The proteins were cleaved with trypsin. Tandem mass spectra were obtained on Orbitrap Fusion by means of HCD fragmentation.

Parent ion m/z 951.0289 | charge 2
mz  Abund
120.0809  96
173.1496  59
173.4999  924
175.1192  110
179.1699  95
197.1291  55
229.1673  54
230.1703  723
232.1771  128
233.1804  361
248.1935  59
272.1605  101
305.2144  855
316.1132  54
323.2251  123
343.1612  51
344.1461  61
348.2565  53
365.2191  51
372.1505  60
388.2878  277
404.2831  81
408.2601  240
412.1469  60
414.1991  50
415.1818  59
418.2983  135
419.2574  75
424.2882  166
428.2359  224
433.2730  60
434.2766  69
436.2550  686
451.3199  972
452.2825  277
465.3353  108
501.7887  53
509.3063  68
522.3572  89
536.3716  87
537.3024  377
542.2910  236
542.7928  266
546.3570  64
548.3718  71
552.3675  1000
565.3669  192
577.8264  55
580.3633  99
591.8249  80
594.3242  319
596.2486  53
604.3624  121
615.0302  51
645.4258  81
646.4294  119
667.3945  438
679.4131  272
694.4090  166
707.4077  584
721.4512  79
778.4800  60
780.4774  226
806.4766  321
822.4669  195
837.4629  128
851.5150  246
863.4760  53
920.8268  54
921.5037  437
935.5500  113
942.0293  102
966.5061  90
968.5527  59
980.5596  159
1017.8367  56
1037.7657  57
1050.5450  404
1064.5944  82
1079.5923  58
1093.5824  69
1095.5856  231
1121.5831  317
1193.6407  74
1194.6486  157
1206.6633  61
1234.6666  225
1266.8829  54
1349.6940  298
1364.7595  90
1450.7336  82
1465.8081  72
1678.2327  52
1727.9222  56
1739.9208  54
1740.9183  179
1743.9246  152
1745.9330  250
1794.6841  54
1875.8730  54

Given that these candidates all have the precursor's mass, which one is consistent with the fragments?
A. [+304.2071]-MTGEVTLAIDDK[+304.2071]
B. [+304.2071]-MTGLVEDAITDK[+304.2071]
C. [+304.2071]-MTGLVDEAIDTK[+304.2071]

C, which is [+304.2071]-MTGLVDEAIDTK[+304.2071].

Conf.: high
Marked peaks: int TGL = 272.1605, tag ion = 305.2144, int DEA = 316.1132, int VDE = 344.1461, a1 = 408.2601, int VDEA = 415.1818, b1 = 436.2550, y1 = 451.3199, a2 = 509.3063, b2 = 537.3024, y2 = 552.3675, b3 = 594.3242, y3 = 667.3945, a4 = 679.4131, b4 = 707.4077, a5 = 778.4800, y4 = 780.4774, b5 = 806.4766, y5 = 851.5150, b6 = 921.5037, parent-H2O++ = 942.0293, y6 = 980.5596, b7 = 1050.5450, a8 = 1093.5824, y7 = 1095.5856, b8 = 1121.5831, y8 = 1194.6486, b9 = 1234.6666, b10 = 1349.6940, y10 = 1364.7595, b11 = 1450.7336, y11 = 1465.8081